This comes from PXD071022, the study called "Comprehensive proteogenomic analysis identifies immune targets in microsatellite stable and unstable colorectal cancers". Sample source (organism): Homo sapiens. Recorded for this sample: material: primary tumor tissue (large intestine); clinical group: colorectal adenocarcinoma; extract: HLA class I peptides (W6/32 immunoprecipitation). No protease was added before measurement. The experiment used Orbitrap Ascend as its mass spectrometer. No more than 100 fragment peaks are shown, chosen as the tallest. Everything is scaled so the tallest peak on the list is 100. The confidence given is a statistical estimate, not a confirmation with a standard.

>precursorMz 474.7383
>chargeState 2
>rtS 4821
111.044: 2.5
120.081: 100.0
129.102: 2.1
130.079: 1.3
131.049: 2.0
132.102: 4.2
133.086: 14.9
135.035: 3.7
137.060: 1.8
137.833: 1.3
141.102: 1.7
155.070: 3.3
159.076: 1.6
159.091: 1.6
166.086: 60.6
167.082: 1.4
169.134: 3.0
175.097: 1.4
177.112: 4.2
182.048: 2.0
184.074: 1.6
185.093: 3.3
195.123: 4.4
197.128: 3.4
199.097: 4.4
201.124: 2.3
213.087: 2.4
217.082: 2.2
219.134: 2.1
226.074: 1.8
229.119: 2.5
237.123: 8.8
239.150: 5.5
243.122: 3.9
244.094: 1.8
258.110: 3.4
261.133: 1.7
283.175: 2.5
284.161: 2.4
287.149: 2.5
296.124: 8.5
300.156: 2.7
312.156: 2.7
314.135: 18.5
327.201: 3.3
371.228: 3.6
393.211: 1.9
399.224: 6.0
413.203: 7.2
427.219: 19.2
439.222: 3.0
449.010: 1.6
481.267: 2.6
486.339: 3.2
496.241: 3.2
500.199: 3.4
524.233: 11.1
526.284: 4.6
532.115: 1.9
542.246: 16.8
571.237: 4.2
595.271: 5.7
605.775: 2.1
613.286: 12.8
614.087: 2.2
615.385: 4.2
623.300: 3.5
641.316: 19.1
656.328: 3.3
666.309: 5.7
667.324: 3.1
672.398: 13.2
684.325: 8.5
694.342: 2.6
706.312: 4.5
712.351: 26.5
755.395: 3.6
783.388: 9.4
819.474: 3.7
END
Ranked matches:
1) VPSEIDAAF, 98%
PTMs: none
Calculated mass: 947.4600 Da
Bonds covered: 7 of 8
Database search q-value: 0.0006
Fragment annotation: imm(F) at 120.081, y1 at 166.086, int(PS-H2O) at 167.082, a2 at 169.134, int(PS) at 185.093, b2 at 197.128, int(ID-CO) at 201.124, int(SE) at 217.082, int(ID) at 229.119, y2 at 237.123, int(DAA) at 258.110, b3 at 284.161, int(PSE-H2O) at 296.124, int(IDA) at 300.156, int(PSE) at 314.135, b4 at 413.203, int(PSEI) at 427.219, b5 at 526.284, int(PSEID) at 542.246, int(PSEIDA) at 613.286, b6-H2O at 623.300, b6 at 641.316, b7-H2O at 694.342, b7 at 712.351, a8 at 755.395, b8 at 783.388